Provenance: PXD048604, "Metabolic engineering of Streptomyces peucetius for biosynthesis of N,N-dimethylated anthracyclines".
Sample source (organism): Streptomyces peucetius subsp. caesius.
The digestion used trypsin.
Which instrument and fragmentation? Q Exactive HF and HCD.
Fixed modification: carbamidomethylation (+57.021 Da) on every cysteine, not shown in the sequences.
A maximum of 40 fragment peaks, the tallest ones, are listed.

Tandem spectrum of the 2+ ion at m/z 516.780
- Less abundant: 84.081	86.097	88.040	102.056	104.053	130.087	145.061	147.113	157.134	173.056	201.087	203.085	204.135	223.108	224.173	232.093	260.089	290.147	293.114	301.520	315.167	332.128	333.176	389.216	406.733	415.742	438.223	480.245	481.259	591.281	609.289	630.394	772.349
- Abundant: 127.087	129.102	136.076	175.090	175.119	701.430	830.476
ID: AMEALKVDR
Chance of being right: 99%
Modifications: none
Calculated mass: 1031.5434 Da
Intensity explained: 50%
Cleavages seen: 7 of 8
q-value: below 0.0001
Measured neutral mass: 1031.545 Da
Residues the ladder does not order: L5-K6
Peak assignments: {"84.081": "immonium K-NH3", "86.097": "immonium L/I", "88.040": "immonium D", "102.056": "immonium E", "104.053": "immonium M", "175.090": "a2", "175.119": "y1", "201.087": "internal-EA", "203.085": "b2", "290.147": "y2", "332.128": "b3", "389.216": "y3", "406.733": "y7-H2O 2+", "415.742": "y7 2+", "481.259": "y8 2+", "630.394": "y5", "701.430": "y6", "830.476": "y7"}